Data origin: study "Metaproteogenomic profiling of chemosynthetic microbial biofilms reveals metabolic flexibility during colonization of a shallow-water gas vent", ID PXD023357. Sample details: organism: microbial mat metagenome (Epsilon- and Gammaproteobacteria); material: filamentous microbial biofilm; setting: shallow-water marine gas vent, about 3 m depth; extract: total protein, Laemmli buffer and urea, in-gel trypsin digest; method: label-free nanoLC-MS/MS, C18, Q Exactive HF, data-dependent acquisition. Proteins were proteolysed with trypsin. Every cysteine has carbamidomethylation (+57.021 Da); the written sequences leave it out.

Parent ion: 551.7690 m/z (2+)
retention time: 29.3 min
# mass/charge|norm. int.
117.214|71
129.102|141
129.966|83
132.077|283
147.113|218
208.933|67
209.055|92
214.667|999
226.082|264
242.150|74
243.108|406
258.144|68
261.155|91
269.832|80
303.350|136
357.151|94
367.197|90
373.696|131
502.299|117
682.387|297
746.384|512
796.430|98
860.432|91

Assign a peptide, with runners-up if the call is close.
NQNPM(ox)AGINK (0.95)

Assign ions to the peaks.
y1 (147.113), y2 (261.155), y5 (502.299), y7 (746.384), y7²⁺ (373.696), y8 (860.432), b2 (243.108), b3 (357.151), y1-H2O (129.102), y7-CH4SO (682.387), y8-CH4SO (796.430), b2-NH3 (226.082), internal-AGI (242.150)

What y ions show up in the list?
y1, y2, y5, y7 and y8.